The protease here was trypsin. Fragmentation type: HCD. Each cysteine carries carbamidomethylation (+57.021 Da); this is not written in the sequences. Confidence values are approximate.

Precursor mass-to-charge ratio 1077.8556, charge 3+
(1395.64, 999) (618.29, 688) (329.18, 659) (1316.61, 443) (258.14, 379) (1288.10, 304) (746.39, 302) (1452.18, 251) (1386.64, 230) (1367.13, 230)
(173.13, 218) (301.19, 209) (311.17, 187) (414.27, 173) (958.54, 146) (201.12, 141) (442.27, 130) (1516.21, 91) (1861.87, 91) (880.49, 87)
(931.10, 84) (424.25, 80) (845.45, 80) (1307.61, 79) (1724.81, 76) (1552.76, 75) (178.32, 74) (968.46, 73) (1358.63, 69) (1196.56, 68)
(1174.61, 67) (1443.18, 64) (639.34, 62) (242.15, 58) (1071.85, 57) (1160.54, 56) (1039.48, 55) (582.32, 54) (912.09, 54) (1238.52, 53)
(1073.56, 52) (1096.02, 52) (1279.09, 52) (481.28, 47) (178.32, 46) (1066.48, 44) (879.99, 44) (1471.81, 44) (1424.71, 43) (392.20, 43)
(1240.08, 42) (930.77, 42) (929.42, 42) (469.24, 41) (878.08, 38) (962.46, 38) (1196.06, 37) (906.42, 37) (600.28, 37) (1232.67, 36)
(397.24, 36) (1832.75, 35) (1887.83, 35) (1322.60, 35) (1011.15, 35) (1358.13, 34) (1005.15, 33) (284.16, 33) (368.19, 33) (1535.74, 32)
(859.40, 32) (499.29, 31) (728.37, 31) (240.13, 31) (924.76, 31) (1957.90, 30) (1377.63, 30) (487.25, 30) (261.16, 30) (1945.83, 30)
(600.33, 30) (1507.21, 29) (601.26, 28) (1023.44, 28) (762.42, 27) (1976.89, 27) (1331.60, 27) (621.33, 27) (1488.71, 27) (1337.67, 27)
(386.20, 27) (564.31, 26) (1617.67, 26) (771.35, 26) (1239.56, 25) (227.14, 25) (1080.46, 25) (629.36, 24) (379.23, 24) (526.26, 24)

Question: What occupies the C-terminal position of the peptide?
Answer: That is lysine (K).

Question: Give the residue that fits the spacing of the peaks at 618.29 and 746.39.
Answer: Gap of 128.10 observed, consistent with residue mass 128.09 for lysine (K).

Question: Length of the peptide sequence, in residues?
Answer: The peptide has 31 residues.

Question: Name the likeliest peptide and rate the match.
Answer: SLGAIGTGPSAELTDHGDQSYTDLVKPEMNK
Reliability: very strong, 99%

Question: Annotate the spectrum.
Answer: 1395.64 y26 2+ | 618.29 y5 | 329.18 b4 | 1316.61 y24 2+ | 258.14 b3 | 1288.10 y23 2+ | 746.39 y6 | 1452.18 y27 2+ | 1386.64 y26-H2O 2+ | 1367.13 y25 2+ | 173.13 a2 | 301.19 a4 | 311.17 b4-H2O | 414.27 a5 | 958.54 y8 | 201.12 b2 | 442.27 b5 | 1516.21 y29 2+ | 1861.87 y16 | 424.25 b5-H2O | 845.45 y7 | 1307.61 y24-H2O 2+ | 1724.81 y15 | 1552.76 y13 | 1358.63 y25-NH3 2+ | 1196.56 y21 2+ 13C | 1174.61 y10 | 1443.18 y27-H2O 2+ | 639.34 b8-H2O | 242.15 int. LGA | 1071.85 precursor-H2O 3+ | 1160.54 y20 2+ | 1039.48 y18 2+ | 582.32 b7-H2O | 1073.56 y9 | 1096.02 y19 2+ | 1279.09 y23-H2O 2+ | 481.28 b6-H2O | 1424.71 y12 | 392.20 y3 | 1196.06 y21 2+ | 600.28 y5-H2O | 1011.15 y29 3+ | 1358.13 y25-H2O 2+ | 1535.74 y13-NH3 | 499.29 b6 | 728.37 y6-H2O | 240.13 b3-H2O | 261.16 y2 | 600.33 b7 | 1507.21 y29-H2O 2+ | 601.26 y5-NH3 | 1976.89 y17 | 1337.67 y11